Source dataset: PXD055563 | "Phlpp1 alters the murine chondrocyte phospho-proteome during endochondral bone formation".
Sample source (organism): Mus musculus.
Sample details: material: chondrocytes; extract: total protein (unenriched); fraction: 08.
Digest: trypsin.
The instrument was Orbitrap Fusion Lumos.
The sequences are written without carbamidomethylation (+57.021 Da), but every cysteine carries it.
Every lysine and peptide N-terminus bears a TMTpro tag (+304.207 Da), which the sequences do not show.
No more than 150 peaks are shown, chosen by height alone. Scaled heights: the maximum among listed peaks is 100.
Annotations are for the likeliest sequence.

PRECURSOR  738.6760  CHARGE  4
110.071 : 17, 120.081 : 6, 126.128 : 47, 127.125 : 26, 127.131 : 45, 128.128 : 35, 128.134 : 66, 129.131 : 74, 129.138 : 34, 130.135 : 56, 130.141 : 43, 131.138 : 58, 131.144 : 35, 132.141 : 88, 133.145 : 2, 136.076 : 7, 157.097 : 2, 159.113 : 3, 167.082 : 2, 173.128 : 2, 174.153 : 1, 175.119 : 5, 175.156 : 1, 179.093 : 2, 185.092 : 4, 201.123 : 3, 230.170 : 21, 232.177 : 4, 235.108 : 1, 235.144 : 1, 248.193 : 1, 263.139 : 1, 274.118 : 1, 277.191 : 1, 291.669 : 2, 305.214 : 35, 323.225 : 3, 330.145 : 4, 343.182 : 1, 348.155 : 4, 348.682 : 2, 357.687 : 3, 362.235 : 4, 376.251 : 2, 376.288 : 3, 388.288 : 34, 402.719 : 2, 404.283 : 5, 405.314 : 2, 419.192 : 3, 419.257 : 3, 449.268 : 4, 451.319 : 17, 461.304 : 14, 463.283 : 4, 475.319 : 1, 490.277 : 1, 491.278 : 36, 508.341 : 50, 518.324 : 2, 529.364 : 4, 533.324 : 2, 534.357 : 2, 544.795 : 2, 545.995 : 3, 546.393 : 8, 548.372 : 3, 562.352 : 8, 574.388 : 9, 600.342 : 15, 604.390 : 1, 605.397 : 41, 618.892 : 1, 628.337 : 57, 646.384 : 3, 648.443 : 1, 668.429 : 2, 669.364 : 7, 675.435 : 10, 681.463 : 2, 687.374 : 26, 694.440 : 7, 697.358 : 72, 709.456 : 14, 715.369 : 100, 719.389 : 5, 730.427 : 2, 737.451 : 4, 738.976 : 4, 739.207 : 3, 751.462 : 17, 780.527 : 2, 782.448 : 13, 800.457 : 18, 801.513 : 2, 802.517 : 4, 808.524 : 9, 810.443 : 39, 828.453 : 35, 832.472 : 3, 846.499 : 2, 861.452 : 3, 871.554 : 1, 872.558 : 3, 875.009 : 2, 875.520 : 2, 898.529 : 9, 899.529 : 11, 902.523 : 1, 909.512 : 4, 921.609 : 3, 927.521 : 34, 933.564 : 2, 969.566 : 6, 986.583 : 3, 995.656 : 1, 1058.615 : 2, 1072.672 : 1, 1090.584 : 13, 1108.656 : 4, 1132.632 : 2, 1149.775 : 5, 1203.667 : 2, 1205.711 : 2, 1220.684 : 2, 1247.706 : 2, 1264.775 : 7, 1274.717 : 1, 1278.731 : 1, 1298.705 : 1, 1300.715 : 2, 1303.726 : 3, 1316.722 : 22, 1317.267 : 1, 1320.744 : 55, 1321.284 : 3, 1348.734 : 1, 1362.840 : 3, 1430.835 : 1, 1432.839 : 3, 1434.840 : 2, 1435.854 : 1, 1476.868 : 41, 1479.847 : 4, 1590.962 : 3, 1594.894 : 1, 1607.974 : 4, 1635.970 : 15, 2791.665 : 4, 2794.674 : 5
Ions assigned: 451.319 y1, 508.341 y2, 694.440 y4, 751.462 y5, 898.529 y6, 969.566 y7, 1132.632 y8, 1316.722 y10, 875.009 y11^2, 362.235 b1, 491.278 b2, 628.337 b3, 715.369 b4, 828.453 b5, 927.521 b6, 1090.584 b7, 1203.667 b8, 1635.970 b9, 545.995 b9^3, 1298.705 y10-18, 697.358 b4-18, 810.443 b5-18, 909.512 b6-18, 463.283 a2, 600.342 a3, 687.374 a4, 800.457 a5, 899.529 a6, 1607.974 a9, 157.097 VG internal, 167.082 PS-18 internal, 173.128 SI-28 internal, 185.092 PS internal, 201.123 SI internal, 235.108 YA internal, 235.144 VY-28 internal, 263.139 VY internal, 330.145 PSY-18 internal, 348.155 PSY internal, 419.192 PSYA internal, 546.393 LK internal, 709.456 YLK internal, 808.524 VYLK internal, 110.071 Imm-H, 120.081 Imm-F, 136.076 Imm-Y, 305.214 cleaved tag, 126.128 reporter ion, 127.125 reporter ion, 127.131 reporter ion, 128.128 reporter ion, 128.134 reporter ion, 129.131 reporter ion, 129.138 reporter ion, 130.135 reporter ion, 130.141 reporter ion, 131.138 reporter ion, 131.144 reporter ion, 132.141 reporter ion, 133.145 reporter ion
Best hit: GEHSIVYLKPSYAFGSVGK, 99%
Mods: only the fixed ones
Formula: C119[13C]21H218N26[15N]6O36
Precursor error: +0.4 ppm
Matched intensity: 75%
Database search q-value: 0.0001
Protein: Peptidyl-prolyl cis-trans isomerase FKBP4 (Fkbp4, P30416)
Location: 214-232
Taxon: Mus musculus
Order taken from the database: P10-S11, S16-V17
Probably co-isolated: VEGEIKVPEVDIKGPK (4+), giving 533.324 b2, 548.372 y2, 605.397 y3, 719.389 b4, 832.472 b5, 1264.775 b6, 1590.962 y9